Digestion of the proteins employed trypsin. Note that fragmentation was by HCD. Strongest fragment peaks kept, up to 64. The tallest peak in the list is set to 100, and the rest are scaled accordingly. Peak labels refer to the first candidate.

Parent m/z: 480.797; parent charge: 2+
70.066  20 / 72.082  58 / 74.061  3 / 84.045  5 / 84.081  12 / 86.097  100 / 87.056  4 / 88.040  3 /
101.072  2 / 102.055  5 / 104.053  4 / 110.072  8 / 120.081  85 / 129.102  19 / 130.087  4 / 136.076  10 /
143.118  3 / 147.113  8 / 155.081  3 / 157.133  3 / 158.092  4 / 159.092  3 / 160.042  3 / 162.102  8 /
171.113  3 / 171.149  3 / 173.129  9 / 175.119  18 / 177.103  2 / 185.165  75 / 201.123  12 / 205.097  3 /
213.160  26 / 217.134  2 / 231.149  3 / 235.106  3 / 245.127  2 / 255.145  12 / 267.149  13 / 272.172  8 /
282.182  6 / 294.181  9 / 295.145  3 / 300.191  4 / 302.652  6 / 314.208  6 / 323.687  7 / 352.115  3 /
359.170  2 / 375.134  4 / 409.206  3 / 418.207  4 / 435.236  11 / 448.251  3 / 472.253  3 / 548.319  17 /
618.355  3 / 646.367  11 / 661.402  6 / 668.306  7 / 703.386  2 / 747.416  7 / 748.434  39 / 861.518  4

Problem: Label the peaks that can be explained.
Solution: 70.066 = Imm-P, 72.082 = Imm-V, 86.097 = Imm-L/I, 136.076 = Imm-Y, 158.092 = y1-NH3, 173.129 = int. LS-CO, 175.119 = y1, 185.165 = a2, 201.123 = int. LS, 213.160 = b2, 255.145 = y2-NH3, 272.172 = y2, 282.182 = b3-H2O, 300.191 = b3, 314.208 = int. LSL, 418.207 = y3-NH3, 435.236 = y3, 548.319 = y4, 661.402 = y5, 748.434 = y6, 861.518 = y7

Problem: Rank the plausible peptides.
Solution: VLSLIYPR (99%)